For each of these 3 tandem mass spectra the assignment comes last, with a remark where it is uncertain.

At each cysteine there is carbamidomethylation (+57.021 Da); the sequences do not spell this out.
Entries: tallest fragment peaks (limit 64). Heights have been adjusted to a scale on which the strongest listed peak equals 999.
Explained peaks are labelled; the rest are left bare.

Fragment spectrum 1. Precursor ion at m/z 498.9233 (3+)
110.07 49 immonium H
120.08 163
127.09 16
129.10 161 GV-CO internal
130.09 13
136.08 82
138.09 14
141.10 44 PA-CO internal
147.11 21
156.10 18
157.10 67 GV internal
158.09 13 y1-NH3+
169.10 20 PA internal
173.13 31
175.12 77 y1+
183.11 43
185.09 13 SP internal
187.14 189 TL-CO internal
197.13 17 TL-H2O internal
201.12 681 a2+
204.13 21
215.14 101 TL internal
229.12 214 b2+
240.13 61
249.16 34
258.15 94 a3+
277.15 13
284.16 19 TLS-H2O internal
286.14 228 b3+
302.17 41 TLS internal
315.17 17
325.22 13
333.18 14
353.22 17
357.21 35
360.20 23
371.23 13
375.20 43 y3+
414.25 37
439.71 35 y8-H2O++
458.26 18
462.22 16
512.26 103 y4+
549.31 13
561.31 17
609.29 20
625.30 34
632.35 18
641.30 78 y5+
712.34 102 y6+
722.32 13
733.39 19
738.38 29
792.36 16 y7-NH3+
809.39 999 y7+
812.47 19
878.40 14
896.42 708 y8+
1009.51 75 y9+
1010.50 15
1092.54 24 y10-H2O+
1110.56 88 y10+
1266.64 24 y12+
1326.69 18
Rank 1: DLGVTLSPAEHAER - 0.99

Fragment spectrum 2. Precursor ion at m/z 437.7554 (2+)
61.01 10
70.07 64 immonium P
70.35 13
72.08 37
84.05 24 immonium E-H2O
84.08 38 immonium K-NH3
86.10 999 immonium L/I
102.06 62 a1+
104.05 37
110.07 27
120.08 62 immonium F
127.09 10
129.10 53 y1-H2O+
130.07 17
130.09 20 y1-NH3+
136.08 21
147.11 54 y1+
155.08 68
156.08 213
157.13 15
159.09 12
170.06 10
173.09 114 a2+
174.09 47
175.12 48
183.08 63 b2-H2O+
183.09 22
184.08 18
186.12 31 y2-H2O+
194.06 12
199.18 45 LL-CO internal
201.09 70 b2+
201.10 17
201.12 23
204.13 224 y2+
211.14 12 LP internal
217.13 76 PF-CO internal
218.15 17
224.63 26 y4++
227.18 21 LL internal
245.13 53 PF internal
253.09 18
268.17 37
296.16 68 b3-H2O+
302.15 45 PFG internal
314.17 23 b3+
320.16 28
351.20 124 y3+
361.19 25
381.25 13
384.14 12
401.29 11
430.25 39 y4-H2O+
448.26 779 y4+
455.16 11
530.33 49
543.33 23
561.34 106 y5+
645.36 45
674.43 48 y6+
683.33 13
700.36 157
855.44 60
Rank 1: EALLPFGK - 0.99

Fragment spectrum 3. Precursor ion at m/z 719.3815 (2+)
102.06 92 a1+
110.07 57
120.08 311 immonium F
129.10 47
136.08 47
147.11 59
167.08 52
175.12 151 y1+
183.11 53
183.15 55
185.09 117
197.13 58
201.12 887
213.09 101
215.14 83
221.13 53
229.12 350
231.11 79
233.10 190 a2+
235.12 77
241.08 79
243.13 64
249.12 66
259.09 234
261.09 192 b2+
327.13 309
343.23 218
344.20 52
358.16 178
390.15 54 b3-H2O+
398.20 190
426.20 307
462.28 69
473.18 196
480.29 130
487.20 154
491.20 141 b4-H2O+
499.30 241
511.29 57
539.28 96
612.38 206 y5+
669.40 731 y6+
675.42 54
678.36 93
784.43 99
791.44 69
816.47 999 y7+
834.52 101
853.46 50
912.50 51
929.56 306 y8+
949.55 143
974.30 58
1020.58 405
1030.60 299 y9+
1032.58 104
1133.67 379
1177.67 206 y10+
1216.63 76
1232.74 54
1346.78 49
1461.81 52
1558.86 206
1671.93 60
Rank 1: EMFTLFGPQIVR - 0.50; or EMFTLFGPQLVR - 0.50

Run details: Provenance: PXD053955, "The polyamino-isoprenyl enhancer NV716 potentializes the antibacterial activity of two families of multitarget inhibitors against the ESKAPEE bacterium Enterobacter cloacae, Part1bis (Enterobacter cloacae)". Organism of origin: Enterobacter cloacae. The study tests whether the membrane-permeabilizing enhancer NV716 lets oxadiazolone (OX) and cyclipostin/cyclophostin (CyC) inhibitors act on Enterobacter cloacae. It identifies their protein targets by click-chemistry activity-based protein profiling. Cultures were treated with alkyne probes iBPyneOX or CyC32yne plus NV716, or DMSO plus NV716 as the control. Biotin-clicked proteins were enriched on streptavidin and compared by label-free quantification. The proteins underwent trypsin digestion. MS used: Q Exactive Plus. Processing: isotope clusters collapsed and converted to charge 1; other peaks left as measured.